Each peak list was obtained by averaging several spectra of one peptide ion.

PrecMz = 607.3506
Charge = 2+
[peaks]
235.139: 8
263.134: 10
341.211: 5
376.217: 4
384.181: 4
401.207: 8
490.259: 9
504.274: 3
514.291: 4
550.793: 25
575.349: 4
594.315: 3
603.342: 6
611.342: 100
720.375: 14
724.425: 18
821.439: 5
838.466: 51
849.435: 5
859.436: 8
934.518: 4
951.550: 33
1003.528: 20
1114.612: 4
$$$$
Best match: VYINLPLPER
Reliability: firm
Modified residues: none; Elemental formula: C57H92N14O15; Theoretical neutral mass: 1212.6867 Da; Explained intensity: 80%
What each peak is: 401.21: y(3) +PER, 514.29: y(4) +L, 611.34: y(5) +P, 724.43: y(6) +L, 838.47: y(7) +N, 951.55: y(8) +I, 1114.61: y(9) +Y, 263.13: b(2) +VY, 376.22: b(3) +I, 490.26: b(4) +N, 603.34: b(5) +L, 384.18: y(3)-NH3, 594.32: y(5)-NH3, 821.44: y(7)-NH3, 934.52: y(8)-NH3, 235.14: a(2), 575.35: a(5), 341.21: INL internal, 504.27: YINL internal

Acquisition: The sample was taken from Zea mays. The technique used to fragment the peptides was CID.